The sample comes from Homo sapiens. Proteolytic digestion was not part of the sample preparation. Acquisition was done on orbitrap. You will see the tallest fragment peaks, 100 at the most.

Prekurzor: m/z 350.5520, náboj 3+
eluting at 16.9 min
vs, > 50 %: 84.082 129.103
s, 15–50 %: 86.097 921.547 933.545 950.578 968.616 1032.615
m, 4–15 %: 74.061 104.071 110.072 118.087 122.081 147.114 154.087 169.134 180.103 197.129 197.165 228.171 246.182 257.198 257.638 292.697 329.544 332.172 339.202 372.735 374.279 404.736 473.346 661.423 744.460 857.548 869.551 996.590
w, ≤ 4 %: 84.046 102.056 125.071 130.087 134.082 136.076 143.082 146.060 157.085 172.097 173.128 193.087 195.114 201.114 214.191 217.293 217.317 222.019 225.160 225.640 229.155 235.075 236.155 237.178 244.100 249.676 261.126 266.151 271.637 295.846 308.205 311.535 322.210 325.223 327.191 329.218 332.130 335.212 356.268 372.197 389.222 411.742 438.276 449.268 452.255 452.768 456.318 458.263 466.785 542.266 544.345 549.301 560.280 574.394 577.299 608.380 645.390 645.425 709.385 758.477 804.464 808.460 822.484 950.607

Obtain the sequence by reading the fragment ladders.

The precursor's neutral mass is 1048.634 Da, given m/z 350.5520 and charge 3+.

y series, read from the C-terminus, beginning at water plus a proton (19.018):
y1 118.087: +99.069 = V
y2 246.182: +128.095 = K
y3 374.279: +128.097 = K
y4 473.346: +99.067 = V
y5 574.394: +101.048 = T
y6 661.423: +87.029 = S
y7 808.460: +147.037 = M(+15.99)
y8 921.547: +113.087 = L/I
MH+ - last y ion: 128.09 = K

Beginning at a proton (1.007), read the b ions from the N-terminus:
b? 389.222: +388.215 = residues left unassigned
b? 577.299: +188.077 = a mass that would fit G + M, or S + T
b? 804.464: +227.165 = a mass that would fit K + V
Subtract the last b ion from the whole peptide (MH+, less water): 227.17 = a mass that would fit K + V

The spectrum matches KIM[Oxidation]STVKKV, whose calculated mass is 1048.631 Da. The masses do not tell L from I, so that choice is not read from the ladders.

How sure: 99%
Annotated peaks: 74.061 -> imm T | 84.082 -> imm K-NH3 | 86.097 -> imm L/I | 118.087 -> y1 | 195.114 -> b3²⁺ | 214.191 -> a2 | 225.160 -> b2-NH3 | 228.171 -> y2-H2O | 229.155 -> y2-NH3 | 237.178 -> y4²⁺ | 246.182 -> y2 | 322.210 -> y6-H2O²⁺ | 325.223 -> b3-CH4SO | 329.218 -> p-CH4SO³⁺ | 356.268 -> y3-H2O | 372.197 -> b3-NH3 | 372.735 -> y7-CH4SO²⁺ | 374.279 -> y3 | 389.222 -> b3 | 404.736 -> y7²⁺ | 452.768 -> y8-NH3²⁺ | 456.318 -> y4-NH3 | 458.263 -> b8-NH3²⁺ | 466.785 -> b8²⁺ | 473.346 -> y4 | 560.280 -> b5-NH3 | 574.394 -> y5 | 577.299 -> b5 | 661.423 -> y6 | 744.460 -> y7-CH4SO | 804.464 -> b7 | 808.460 -> y7 | 857.548 -> y8-CH4SO | 921.547 -> y8